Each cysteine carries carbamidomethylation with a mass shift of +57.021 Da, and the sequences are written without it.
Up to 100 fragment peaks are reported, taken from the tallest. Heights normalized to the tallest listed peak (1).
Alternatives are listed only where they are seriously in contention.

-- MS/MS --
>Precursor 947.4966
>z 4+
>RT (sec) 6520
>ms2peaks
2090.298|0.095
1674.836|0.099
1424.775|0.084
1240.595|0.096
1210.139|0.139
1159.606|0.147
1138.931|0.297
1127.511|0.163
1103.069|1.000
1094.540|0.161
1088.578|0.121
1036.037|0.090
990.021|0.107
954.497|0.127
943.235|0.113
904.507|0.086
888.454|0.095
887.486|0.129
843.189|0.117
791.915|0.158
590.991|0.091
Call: LMQPHYEVEIKTLPEAPLIREQQQQQQQQQK (highly likely, 90%)
Mods: none; Precursor error: +1.3 ppm; Explained intensity: 75%; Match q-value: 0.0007; Protein match: Uncharacterized protein (ECC02_007868, A0A7J6XXK5); Organism: Trypanosoma cruzi; Neutral mass: 3785.957 Da
Peak labels: y_15++ = 954.50, y_16++ +A = 990.02, y_18++ +PE = 1103.07, y_19++ +L = 1159.61, y_20++ +T = 1210.14, y_22+++ +IK = 887.49, y_28+++ = 1138.93, b_9 = 1127.51, b_10 +I = 1240.60, b_13++ +KTL = 791.92, y_18-NH3++ = 1094.54, precursor-NH3++++ = 943.24

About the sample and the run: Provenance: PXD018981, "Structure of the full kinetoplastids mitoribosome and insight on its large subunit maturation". Species listed for the study: Leishmania tarentolae and Trypanosoma cruzi cruzi. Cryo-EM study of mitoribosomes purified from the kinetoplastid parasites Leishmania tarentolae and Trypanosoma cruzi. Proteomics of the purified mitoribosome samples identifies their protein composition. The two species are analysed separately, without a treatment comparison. The protease used was trypsin. MS used: Q Exactive.